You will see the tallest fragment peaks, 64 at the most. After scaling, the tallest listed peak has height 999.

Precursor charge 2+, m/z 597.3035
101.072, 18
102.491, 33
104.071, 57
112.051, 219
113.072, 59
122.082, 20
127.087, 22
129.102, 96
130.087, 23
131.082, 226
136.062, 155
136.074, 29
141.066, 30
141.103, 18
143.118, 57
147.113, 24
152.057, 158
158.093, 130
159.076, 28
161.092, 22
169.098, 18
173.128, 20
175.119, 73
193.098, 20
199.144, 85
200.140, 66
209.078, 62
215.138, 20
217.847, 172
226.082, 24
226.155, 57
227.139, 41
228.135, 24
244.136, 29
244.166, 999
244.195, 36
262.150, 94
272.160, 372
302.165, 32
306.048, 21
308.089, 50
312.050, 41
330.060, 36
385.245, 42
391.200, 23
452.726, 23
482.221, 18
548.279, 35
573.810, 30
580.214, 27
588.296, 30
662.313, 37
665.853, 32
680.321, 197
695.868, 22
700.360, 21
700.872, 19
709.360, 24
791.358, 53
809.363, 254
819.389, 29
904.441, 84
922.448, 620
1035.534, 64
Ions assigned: y(1) +K at 147.11, y(6) at 680.32, y(7) +E at 809.36, y(8) +L at 922.45, y(9) +L at 1035.53, b(1) +[+57.0215]-T at 159.08, b(2) +L at 272.16, b(3) +L at 385.25, b(6) +EAD at 700.36, y(1)-H2O at 129.10, y(1)-NH3 at 130.09, y(6)-H2O at 662.31, y(7)-H2O at 791.36, y(8)-H2O at 904.44, y(8)-H2O(2+) at 452.73, a(1) at 131.08, a(2) at 244.17, parent-H2O(2+) at 588.30, imm. Y at 136.07
Candidates: {"[+57.0215]-TLLEADPYSK": "75%", "none of these": "25%"}
Observed mass: 1192.592 Da

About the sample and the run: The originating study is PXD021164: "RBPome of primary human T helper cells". Sample: Homo sapiens. The study maps RNA-binding proteins (the RBPome) of primary T helper cells by UV crosslinking followed by oligo-dT RNA interactome capture and orthogonal organic phase separation. This human RNA interactome capture subset compares UV-crosslinked with non-crosslinked CD4+ T cell blasts cultured under TH0 conditions from separate donors, plus one induced regulatory T cell sample. Sample conditions: material: CD4+ T helper cells (TH0 culture); treatment: UV crosslinking; extract: oligo-dT RNA interactome capture eluate, RNase treated. Digestion protease: trypsin. The fragmentation method was HCD, and the measurements were made on Q Exactive HF.